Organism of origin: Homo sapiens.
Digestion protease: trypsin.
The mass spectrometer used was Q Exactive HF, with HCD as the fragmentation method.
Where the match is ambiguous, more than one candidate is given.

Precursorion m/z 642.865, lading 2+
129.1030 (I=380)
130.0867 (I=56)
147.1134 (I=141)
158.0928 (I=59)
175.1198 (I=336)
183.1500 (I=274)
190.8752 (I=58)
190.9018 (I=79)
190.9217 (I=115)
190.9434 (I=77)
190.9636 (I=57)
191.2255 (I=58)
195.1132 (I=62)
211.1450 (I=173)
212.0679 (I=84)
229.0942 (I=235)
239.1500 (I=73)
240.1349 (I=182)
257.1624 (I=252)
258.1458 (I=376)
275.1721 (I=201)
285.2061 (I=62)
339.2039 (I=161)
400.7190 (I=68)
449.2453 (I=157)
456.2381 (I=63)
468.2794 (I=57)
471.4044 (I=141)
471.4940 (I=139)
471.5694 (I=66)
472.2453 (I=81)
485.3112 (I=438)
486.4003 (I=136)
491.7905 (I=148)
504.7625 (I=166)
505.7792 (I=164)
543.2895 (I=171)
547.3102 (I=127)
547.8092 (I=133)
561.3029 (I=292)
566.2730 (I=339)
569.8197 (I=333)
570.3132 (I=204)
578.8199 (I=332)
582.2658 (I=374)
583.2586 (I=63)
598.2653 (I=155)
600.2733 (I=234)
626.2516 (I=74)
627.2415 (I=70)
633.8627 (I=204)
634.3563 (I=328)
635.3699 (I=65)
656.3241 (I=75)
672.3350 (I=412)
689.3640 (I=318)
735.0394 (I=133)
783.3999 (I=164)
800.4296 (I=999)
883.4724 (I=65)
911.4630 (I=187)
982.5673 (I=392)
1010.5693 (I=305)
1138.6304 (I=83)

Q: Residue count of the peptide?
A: The peptide is 10 residues long.

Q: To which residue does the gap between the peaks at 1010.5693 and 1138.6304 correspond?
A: The step is 128.0611; glutamine (Q) has residue mass 128.0586 and matches it.

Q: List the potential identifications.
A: RKEEEKPLQK
Posterior probability: 90%

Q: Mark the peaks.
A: y1-H2O (129.1030); y1-NH3 (130.0867); y1 (147.1134); int. PL-CO (183.1500); int. PL (211.1450); y2-H2O (257.1624); y2-NH3 (258.1458); y2 (275.1721); b2 (285.2061); int. PLQ (339.2039); b6²⁺ (400.7190); b7²⁺ (449.2453); y4-NH3 (468.2794); y4 (485.3112); b4 (543.2895); b9-NH3²⁺ (561.3029); b9²⁺ (569.8197); parent-H2O²⁺ (633.8627); parent-NH3²⁺ (634.3563); b5 (672.3350); b6-NH3 (783.3999); b6 (800.4296); a8 (982.5673); b8 (1010.5693); b9 (1138.6304)

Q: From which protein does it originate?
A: Telomere-associated protein RIF1 (RIF1, Q5UIP0), residues 1444 to 1453.

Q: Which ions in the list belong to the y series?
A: y1, y2 and y4.